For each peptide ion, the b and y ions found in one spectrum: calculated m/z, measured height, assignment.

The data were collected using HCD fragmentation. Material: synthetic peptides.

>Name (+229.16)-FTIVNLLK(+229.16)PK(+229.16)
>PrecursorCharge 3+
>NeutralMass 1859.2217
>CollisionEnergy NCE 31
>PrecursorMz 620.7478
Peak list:
376.276 70 y(1)
377.239 200 b(1)
415.797 220 y(3)^2
472.339 210 y(4)^2
473.328 999 y(2)
478.286 90 b(2)
528.881 110 y(5)^2
585.902 120 y(6)^2
591.370 100 b(3)
635.437 80 y(7)^2
690.439 50 b(4)
691.979 50 y(8)^2
694.458 529 b(8)^2
742.502 120 y(9)^2
804.482 70 b(5)
830.586 70 y(3)
917.566 60 b(6)
943.670 40 y(4)
1030.650 50 b(7)
1170.797 10 y(6)
//

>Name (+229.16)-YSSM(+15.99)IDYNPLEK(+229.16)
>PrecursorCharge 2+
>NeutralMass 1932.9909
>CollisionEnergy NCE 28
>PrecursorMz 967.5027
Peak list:
376.276 881 y(1)
393.234 529 b(1)
480.266 235 b(2)
505.318 353 y(2)
567.298 176 b(3)
714.333 176 b(4)
715.455 940 y(4)
827.417 176 b(5)
829.498 353 y(5)
942.444 588 b(6)
992.561 999 y(6)
1105.507 118 b(7)
1107.588 294 y(7)
1219.550 294 b(8)
1558.730 118 b(11)
//

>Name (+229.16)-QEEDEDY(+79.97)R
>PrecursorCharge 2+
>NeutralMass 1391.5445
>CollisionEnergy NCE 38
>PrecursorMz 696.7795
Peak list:
175.119 210 y(1)
358.229 110 b(1)
418.149 999 y(2)
487.271 100 b(2)
533.176 60 y(3)
616.314 100 b(3)
662.218 90 y(4)
731.341 270 b(4)
777.245 60 y(5)
860.383 80 b(5)
975.410 629 b(6)
1218.440 50 b(7)
//

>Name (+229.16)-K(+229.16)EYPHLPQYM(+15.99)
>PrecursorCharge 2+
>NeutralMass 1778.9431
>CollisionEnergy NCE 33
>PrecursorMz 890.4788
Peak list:
166.053 140 y(1)
329.117 370 y(2)
457.175 30 y(3)
554.228 729 y(4)
557.326 999 b(5)^2
587.428 140 b(1)
613.869 539 b(6)^2
662.395 60 b(7)^2
667.312 80 y(5)
716.471 190 b(2)
726.424 200 b(8)^2
804.371 10 y(6)
807.956 90 b(9)^2
879.534 350 b(3)
901.424 20 y(7)
976.587 30 b(4)
1113.646 559 b(5)
1226.730 300 b(6)
//

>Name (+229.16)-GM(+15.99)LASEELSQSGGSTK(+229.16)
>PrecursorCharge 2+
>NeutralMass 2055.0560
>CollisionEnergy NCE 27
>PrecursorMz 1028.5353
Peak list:
376.276 500 y(1)
618.348 500 b(4)
765.430 500 y(6)
980.521 999 y(8)
//

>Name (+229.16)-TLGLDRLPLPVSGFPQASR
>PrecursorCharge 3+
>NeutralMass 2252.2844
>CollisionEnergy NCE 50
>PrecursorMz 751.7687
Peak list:
175.119 719 y(1)
262.151 170 y(2)
331.218 639 b(1)
333.188 160 y(3)
425.214 190 y(8)^2
443.271 310 b(6)^2
444.302 430 b(2)
461.247 140 y(4)
499.813 120 b(7)^2
501.323 999 b(3)
548.340 120 b(8)^2
558.299 420 y(5)
604.882 350 b(9)^2
614.407 410 b(4)
653.408 90 b(10)^2
702.942 50 b(11)^2
705.368 90 y(6)
729.434 769 b(5)
746.458 440 b(12)^2
762.389 140 y(7)
774.969 80 b(13)^2
849.421 330 y(8)
885.536 60 b(6)
948.490 130 y(9)
1045.542 420 y(10)
1158.627 70 y(11)
1208.756 30 b(9)
1255.679 260 y(12)
1368.763 40 y(13)
//

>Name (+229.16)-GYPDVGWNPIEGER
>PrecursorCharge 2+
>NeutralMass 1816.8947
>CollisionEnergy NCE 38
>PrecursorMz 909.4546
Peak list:
175.119 529 y(1)
287.192 999 b(1)
304.162 40 y(2)
361.183 709 y(3)
450.255 849 b(2)
490.226 100 y(4)
547.308 30 b(3)
603.310 20 y(5)
662.335 699 b(4)
700.362 270 y(6)
761.403 140 b(5)
766.362 20 y(13)^2
814.405 90 y(7)
818.425 250 b(6)
1000.485 50 y(8)
1004.504 80 b(7)
1057.506 150 y(9)
1118.547 190 b(8)
1156.575 390 y(10)
1215.600 10 b(9)
1271.601 40 y(11)
1368.654 210 y(12)
1531.718 10 y(13)
//

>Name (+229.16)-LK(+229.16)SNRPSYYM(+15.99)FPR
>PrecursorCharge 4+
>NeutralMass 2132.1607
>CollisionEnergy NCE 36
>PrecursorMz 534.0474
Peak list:
175.119 999 y(1)
210.124 29 y(3)^2
272.172 371 y(2)
343.254 228 b(1)
350.760 314 b(2)^2
353.234 828 b(5)^3
385.585 57 b(6)^3
394.276 200 b(3)^2
414.596 57 b(7)^3
419.240 371 y(3)
451.297 371 b(4)^2
468.950 257 b(8)^3
523.305 942 b(9)^3
538.747 57 y(8)^2
566.276 257 y(4)
572.317 657 b(10)^3
597.645 57 y(12)^3
621.339 228 b(11)^3
653.690 228 b(12)^3
702.922 143 b(8)^2
729.339 171 y(5)
784.453 457 b(9)^2
857.971 228 b(10)^2
892.402 143 y(6)
1076.487 114 y(8)
//

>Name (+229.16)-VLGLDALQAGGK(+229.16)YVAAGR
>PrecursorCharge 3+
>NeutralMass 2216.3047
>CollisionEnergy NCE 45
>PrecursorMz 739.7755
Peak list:
175.119 300 y(1)
232.140 80 y(2)
303.178 90 y(3)
329.239 699 b(1)
374.215 160 y(4)
442.323 270 b(2)
473.283 100 y(5)
499.344 420 b(3)
525.817 20 y(8)^2
554.327 40 y(9)^2
589.846 40 y(10)^2
612.428 180 b(4)
636.346 100 y(6)
653.875 30 y(11)^2
710.417 20 y(12)^2
727.455 999 b(5)
745.936 50 y(13)^2
791.490 20 b(12)^2
798.492 400 b(6)
803.449 10 y(14)^2
873.022 10 b(13)^2
888.502 40 y(16)^2
911.576 100 b(7)
945.044 10 y(17)^2
993.604 20 y(7)
1039.635 40 b(8)
1050.626 30 y(8)
1107.647 120 y(9)
1110.672 20 b(9)
1167.693 10 b(10)
1178.684 140 y(10)
1224.715 10 b(11)
1306.743 80 y(11)
1419.827 40 y(12)
1490.864 40 y(13)
1605.891 20 y(14)
//

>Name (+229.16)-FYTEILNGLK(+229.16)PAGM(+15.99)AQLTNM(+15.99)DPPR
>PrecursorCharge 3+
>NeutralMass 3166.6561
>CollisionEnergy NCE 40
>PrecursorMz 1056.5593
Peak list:
175.119 270 y(1)
272.172 40 y(2)
369.224 999 y(3)
377.239 130 b(1)
540.302 80 b(2)
641.350 60 b(3)
770.392 240 b(4)
819.487 100 b(10)^2
883.476 150 b(5)
903.532 10 b(12)^2
932.043 10 b(13)^2
996.560 80 b(6)
1110.603 60 b(7)
1167.625 70 b(8)
1280.709 50 b(9)
1637.967 10 b(10)
//

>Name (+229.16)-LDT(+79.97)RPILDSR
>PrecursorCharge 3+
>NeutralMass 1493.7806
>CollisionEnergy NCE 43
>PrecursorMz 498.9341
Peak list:
175.119 200 y(1)
262.151 999 y(2)
343.254 90 b(1)
350.703 10 y(6)^2
377.178 40 y(3)
428.754 10 y(7)^2
458.281 200 b(2)
490.262 70 y(4)
603.346 40 y(5)
700.399 160 y(6)
//

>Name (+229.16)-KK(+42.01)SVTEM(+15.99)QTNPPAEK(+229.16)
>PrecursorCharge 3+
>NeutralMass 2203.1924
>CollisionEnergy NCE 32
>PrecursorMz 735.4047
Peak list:
264.689 30 b(2)^2
337.208 120 y(4)^2
376.276 120 y(1)
385.734 889 y(5)^2
408.263 40 b(5)^2
472.784 40 b(6)^2
505.318 80 y(2)
528.371 80 b(2)
546.302 80 b(7)^2
576.355 40 y(3)
610.331 80 b(8)^2
615.403 50 b(3)
660.855 90 b(9)^2
673.408 450 y(4)
714.471 130 b(4)
717.877 40 b(10)^2
770.461 999 y(5)
815.519 110 b(5)
884.504 140 y(6)
944.561 150 b(6)
985.552 70 y(7)
1091.597 100 b(7)
1434.746 60 b(10)
//

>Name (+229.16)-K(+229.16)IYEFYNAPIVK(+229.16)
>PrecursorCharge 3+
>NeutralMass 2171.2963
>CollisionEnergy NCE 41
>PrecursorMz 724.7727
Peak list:
294.218 110 b(1)^2
294.718 20 y(3)^2
350.760 160 b(2)^2
376.276 699 y(1)
432.291 240 b(3)^2
475.344 729 y(2)
496.813 999 b(4)^2
570.347 519 b(5)^2
587.428 210 b(1)
588.428 260 y(3)
651.879 240 b(6)^2
685.481 579 y(4)
700.512 100 b(2)
708.900 280 b(7)^2
744.419 50 b(8)^2
756.518 100 y(5)
863.576 90 b(3)
870.561 50 y(6)
992.618 230 b(4)
1139.687 130 b(5)
1302.750 50 b(6)
1416.793 60 b(7)
//